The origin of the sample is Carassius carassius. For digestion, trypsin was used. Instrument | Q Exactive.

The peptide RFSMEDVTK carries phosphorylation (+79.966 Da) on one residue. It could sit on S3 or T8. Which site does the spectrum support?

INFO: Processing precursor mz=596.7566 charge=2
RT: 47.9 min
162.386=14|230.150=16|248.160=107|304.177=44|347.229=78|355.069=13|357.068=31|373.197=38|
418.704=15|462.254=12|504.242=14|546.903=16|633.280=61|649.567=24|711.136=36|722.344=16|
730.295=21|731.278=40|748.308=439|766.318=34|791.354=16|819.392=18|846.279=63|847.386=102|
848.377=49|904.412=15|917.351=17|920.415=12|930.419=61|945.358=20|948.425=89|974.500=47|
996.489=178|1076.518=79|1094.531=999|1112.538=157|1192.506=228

Ion evidence (y2 at 248.160, y3 at 347.229 and b6 at 846.279) fits S3, not T8. S3 is the modified position, so the peptide reads RFS[Phospho]MEDVTK.

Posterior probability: 99%
Assigned peaks: y2 +TK (248.160), y3 +V (347.229), y4 +D (462.254), y6 +ME (722.344), b2 +RF (304.177), b6 (846.279), b7 +V (945.358), y2-H2O (230.150), y7-H3PO4 (791.354), b3-H3PO4 (373.197), b4-H3PO4 (504.242), b5-H3PO4 (633.280), b6-H3PO4 (748.308), b7-H3PO4 (847.386), b8-H3PO4 (948.425), precursor (1192.506)